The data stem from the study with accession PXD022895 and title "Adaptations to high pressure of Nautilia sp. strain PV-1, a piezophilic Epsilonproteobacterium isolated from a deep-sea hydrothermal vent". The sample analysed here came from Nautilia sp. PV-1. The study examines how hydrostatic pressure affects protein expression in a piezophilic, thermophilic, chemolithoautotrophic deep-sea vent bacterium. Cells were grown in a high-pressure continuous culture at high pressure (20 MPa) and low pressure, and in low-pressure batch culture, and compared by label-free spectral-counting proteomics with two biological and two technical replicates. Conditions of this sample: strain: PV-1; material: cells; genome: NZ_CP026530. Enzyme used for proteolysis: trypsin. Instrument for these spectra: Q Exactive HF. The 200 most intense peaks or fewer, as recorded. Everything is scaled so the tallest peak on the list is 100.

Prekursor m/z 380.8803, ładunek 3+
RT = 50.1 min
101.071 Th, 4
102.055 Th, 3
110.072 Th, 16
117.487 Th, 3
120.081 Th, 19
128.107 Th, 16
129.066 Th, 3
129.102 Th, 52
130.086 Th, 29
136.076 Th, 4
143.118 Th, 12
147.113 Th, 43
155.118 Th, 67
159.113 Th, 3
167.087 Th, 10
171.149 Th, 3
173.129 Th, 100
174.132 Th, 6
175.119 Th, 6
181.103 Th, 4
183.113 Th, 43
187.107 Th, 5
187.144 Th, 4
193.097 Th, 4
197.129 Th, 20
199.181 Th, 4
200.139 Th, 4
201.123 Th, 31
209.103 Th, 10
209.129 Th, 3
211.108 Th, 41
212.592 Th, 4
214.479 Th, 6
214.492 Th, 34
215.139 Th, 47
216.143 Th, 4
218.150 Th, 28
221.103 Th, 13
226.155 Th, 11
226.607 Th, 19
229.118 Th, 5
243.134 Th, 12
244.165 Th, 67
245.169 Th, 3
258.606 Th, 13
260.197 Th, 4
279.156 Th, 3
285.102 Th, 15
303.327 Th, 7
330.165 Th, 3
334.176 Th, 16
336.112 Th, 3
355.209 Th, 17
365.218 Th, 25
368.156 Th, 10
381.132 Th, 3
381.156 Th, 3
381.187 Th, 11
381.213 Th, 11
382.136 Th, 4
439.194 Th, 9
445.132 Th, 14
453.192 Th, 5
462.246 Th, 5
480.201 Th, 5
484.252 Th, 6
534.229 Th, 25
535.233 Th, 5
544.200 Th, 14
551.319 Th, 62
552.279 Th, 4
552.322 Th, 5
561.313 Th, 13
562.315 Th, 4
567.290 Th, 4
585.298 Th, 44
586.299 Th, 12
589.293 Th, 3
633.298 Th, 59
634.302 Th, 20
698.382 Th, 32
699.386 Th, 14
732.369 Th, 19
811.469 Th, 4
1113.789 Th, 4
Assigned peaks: 102.055 = imm. E, 110.072 = imm. H, 129.102 = y1-H2O, 130.086 = y1-NH3, 147.113 = y1, 173.129 = a2, 174.132 = a2 M+1, 183.113 = b2-H2O, 200.139 = y2-H2O, 201.123 = b2, 218.150 = y2, 330.165 = b3, 355.209 = y3, 368.156 = int. TEH, 439.194 = int. TEHA, 462.246 = b8^2+, 484.252 = y4, 567.290 = y5-H2O, 585.298 = y5, 586.299 = y5 M+1, 698.382 = y6, 699.386 = y6 M+1, 811.469 = y7
Rank 1: TVEIITEHAK
ID confidence: 99%
Precursor error: +0.4 ppm | Matched intensity: 38% | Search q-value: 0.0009 | Protein: Nitrogen regulatory protein P-II (NAMH_0216, B9L7N2) | Residues: 73-82 | Neutral mass: 1139.619 Da | Stretches of unproven order: T1-V2